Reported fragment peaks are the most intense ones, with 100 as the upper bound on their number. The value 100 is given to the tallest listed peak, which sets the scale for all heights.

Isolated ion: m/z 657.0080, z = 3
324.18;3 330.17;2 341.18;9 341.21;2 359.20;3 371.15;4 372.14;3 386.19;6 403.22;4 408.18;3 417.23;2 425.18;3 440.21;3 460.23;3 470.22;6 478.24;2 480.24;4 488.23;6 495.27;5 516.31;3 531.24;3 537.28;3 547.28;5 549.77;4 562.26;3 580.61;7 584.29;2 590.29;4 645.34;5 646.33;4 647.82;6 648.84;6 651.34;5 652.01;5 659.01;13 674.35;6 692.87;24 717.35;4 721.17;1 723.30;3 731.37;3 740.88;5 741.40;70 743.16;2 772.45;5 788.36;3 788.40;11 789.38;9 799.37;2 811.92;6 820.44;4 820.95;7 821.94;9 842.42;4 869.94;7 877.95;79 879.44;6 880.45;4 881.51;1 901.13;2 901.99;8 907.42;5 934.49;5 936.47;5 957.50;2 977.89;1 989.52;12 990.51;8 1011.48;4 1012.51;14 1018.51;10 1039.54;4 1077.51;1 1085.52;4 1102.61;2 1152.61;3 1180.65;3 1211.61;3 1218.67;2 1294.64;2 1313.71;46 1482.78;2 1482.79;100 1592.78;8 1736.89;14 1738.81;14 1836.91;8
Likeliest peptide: TLDGTPAPNIDKTELVER
Confidence: 99%
Elemental formula: C84H141N23O31 | Precursor error: -7.2 ppm | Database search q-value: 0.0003 | Taxon: Mus musculus | Measured neutral mass: 1968.002 Da | Order not fixed by the main ion series: G4-T5, P8-N9, D11-E14, L15-R18
Peak annotations: y16(2+) = 877.95 | y13(2+) = 741.40 | y11 = 1313.71 | y12(2+) = 692.87 | y16-H2O = 1736.89 | y8 = 989.52 | b5-H2O = 470.22 | b5 = 488.23 | y15-NH3(2+) = 811.92 | y11-NH3(2+) = 648.84 | parent-NH3(3+) = 651.34 | y8(2+) = 495.27 | y17(2+) = 934.49 | y15(2+) = 820.44 | DGTP internal = 371.15 | PNID internal = 440.21 | y4 = 516.31 | b3 = 330.17 | y9 = 1102.61 | b11-H2O = 1077.51

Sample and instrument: Source organism: Mus musculus. Conditions of this sample: material: sperm from caudal epididymis; time: 8 weeks old; multiplexed genotypes: Tmem232 knockout and wild type. Proteins were proteolysed with trypsin. Data were collected on timsTOF Pro. The peak lists were processed by MaxQuant, which moves fragments of known charge to their 1+ m/z.